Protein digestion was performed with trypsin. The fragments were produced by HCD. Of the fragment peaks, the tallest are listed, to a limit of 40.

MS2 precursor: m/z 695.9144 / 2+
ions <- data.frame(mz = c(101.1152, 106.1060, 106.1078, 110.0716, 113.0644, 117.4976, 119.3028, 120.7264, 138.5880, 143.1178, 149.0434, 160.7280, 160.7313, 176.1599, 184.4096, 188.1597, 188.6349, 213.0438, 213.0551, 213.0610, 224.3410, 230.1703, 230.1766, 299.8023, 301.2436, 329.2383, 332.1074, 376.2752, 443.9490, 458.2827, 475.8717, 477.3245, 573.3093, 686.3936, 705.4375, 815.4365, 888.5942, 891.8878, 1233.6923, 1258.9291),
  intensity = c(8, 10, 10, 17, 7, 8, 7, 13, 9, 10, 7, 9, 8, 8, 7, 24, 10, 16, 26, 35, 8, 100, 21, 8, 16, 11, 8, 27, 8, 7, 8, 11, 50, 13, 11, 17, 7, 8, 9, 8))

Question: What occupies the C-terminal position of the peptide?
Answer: Residue: lysine (K).

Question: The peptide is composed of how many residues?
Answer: A total of 8 residues.

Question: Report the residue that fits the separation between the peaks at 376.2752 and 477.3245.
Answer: The step is 101.0493; threonine (T) has residue mass 101.0477 and matches it.

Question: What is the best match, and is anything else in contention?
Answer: [TMT6plex]-VEDIEVTK[TMT6plex]
Estimated probability: 99%

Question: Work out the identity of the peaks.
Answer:
mz,ion
230.1703,tag ion
573.3093,b(3)
376.2752,y(1)
815.4365,b(5)
301.2436,a(1)
686.3936,b(4)
329.2383,b(1)
477.3245,y(2)
705.4375,y(4)
458.2827,b(2)